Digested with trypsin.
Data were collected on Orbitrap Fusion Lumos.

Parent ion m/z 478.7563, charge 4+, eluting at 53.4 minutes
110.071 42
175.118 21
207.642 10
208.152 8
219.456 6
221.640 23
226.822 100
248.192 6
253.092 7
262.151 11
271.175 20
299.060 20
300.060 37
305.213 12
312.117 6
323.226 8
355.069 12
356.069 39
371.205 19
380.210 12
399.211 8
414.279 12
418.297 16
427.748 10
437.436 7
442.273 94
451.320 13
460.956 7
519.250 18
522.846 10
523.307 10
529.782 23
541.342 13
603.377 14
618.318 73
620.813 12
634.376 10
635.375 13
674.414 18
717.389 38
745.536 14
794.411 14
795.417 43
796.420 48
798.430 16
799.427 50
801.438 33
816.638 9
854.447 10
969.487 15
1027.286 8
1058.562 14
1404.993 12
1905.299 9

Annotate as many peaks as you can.
175.118,y1 +R
262.151,y2 +S
519.250,y4 +QE
618.318,y5 +V
717.389,y6 +V
854.447,y7 +H
620.813,y11(2+)
442.273,b1 +[TMTpro]-H
221.640,b1(2+)
541.342,b2 +V
271.175,b2(2+)
380.210,b4(2+) +MS
1058.562,b7 +IAD
529.782,b7(2+)
399.211,b8(3+) +H
371.205,b4-H2O(2+)
427.748,b5-H2O(2+)
414.279,a1
253.092,internal-DH
110.071,imm(H)
305.213,whole tag

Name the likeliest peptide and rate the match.
1. [TMTpro]-HVMSIADHVVQESR, 99%